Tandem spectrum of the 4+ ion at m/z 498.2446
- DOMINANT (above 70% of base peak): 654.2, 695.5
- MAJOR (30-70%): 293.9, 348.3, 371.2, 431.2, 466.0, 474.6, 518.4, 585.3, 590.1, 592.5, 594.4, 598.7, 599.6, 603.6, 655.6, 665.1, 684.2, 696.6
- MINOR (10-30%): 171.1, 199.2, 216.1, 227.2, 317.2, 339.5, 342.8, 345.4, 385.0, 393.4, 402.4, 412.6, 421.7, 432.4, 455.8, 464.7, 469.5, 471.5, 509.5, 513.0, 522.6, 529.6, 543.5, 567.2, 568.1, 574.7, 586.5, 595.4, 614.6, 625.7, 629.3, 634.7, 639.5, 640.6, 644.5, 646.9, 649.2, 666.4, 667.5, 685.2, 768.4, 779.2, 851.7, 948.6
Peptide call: NTFAEVTGLSPGVTYHFK, carrying a sodium ion in place of a proton (+21.982 Da) at an undetermined site - 90%
Measured neutral mass: 1988.949 Da
Peak annotations:
- 293.9: y2
- 431.2: y3
- 594.4: y4
- 695.5: y5
- 348.3: y5²⁺
- 851.7: y7
- 948.6: y8
- 518.4: y9²⁺
- 603.6: y11²⁺
- 654.2: y12²⁺
- 779.2: y14²⁺
- 543.5: y15³⁺
- 592.5: y16³⁺
- 216.1: b2
- 585.3: b5
- 684.2: b6
- 598.7: b12²⁺
- 567.2: b5-H2O
- 666.4: b6-H2O
- 768.4: b7-NH3
- 639.5: b13-H2O²⁺
- 469.5: y13³⁺ or b9-H2O²⁺
- 586.5: b5 iso1
- 595.4: y4 iso1
- 685.2: b6 iso1
- 696.6: y5 iso1

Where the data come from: Sample organism: Ovis aries. Recorded for this sample: strain: Ile-de-France; material: granulosa cells from preovulatory follicles; fraction: gel band 1. The enzyme used for digestion was trypsin. Instrument used: LTQ Orbitrap Velos. Low-resolution MS/MS; allow 0.5 m/z on fragment masses.